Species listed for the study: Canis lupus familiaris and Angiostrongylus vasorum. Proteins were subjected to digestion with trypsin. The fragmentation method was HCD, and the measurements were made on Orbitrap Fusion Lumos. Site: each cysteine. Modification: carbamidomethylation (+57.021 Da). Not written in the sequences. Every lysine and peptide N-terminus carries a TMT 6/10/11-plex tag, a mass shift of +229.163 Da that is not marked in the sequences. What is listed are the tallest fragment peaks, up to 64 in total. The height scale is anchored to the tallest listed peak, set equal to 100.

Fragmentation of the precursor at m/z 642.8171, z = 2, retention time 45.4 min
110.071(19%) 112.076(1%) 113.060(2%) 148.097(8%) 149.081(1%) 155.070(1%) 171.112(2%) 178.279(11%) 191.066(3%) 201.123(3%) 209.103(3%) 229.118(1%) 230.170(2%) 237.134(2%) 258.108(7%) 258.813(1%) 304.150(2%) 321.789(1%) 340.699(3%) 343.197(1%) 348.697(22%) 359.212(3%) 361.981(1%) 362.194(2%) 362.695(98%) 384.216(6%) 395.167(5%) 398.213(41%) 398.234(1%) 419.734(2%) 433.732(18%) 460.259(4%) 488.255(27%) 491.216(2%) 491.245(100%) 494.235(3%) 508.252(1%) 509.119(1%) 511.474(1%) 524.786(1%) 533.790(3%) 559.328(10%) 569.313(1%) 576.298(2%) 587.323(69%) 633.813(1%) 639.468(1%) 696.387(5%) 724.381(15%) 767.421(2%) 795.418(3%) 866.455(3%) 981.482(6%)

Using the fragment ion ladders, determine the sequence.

The uncharged mass of the precursor at m/z 642.8171 (2+) is 1283.620 Da.

b ions read from the N-terminal end; the starting point is a proton (1.007):
b1 359.212: +358.205 = E with the terminal +229.16
b2 488.255: +129.043 = E
b3 587.323: +99.068 = V
b4 724.381: +137.058 = H
b5 795.418: +71.037 = A
b6 866.455: +71.037 = A
b7 981.482: +115.027 = D
Gap from the last b ion to MH+ - H2O: 285.13 = perhaps E + R, or V + W (order unknown)

So far the sequence reads EEVHAAD{285.13}, with masses in place of the unread parts.

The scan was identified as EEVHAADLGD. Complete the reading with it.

285.13: LGD, 285.132 by calculation
Its calculated mass is 1283.620 Da, and the precursor gives 1283.620.

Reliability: high
Peak identities: y2 = 191.066; y3 = 304.150; b1 = 359.212; b2 = 488.255; b3 = 587.323; b4 = 724.381; b5 = 795.418; b5(2+) = 398.213; b6 = 866.455; b6(2+) = 433.732; b7 = 981.482; b7(2+) = 491.245; b9(2+) = 576.298; b3-H2O = 569.313; a2 = 460.259; a3 = 559.328; a4 = 696.387; a5 = 767.421; prec-H2O(2+) = 633.813; int(LG) = 171.112; int(EV-CO) = 201.123; int(HA) = 209.103; int(EV) = 229.118; int(VH) = 237.134; int(AAD) = 258.108; int(HAAD) = 395.167; H immonium = 110.071; cleaved tag = 230.170